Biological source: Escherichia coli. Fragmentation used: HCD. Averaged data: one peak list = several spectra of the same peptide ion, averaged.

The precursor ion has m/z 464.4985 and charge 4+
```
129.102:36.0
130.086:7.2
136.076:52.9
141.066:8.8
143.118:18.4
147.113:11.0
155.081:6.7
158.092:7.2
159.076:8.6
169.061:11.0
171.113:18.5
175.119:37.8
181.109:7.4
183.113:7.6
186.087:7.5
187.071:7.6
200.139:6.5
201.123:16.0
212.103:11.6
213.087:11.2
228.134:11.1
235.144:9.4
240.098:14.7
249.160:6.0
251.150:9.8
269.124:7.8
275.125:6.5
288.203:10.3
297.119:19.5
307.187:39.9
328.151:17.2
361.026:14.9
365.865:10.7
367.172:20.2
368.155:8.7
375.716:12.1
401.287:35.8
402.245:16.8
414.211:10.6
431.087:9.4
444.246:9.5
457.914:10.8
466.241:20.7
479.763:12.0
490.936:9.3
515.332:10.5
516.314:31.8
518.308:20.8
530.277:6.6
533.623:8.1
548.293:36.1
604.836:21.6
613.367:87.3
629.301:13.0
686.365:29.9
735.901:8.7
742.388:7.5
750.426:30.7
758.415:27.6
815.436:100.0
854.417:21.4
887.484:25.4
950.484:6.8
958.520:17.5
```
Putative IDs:
1. QGAGAVYLHAHHPDILR, secure
Intensity explained: 65%; Cleavages seen: 14 of 16; Protein: Ribonucleoside-diphosphate reductase 2 subunit alpha (nrdE, P39452); Organism: Escherichia coli; Order taken from the database: Q1-G2, G4-A5
What each peak is:
136.076: imm Y
143.118: int. AV-CO
158.092: a2
169.061: b2-NH3
171.113: int. AV
175.119: y1
186.087: b2
213.087: int. PD
228.134: int. GAV
240.098: b3-NH3
251.150: int. LH
275.125: int. HH
288.203: y2
297.119: b4-NH3
307.187: y5 2+
365.865: y9 3+
367.172: b5-H2O
368.155: b5-NH3
375.716: y6 2+
401.287: y3
414.211: int. YLH
444.246: y7 2+
457.914: y11 3+
466.241: b6-H2O
479.763: y8 2+
490.936: y12 3+
516.314: y4
533.623: y14 3+
548.293: y9 2+
604.836: y10 2+
613.367: y5
629.301: b7-H2O
686.365: y11 2+
735.901: y12 2+
742.388: b8-H2O
750.426: y6
887.484: y7
950.484: b10-H2O
958.520: y8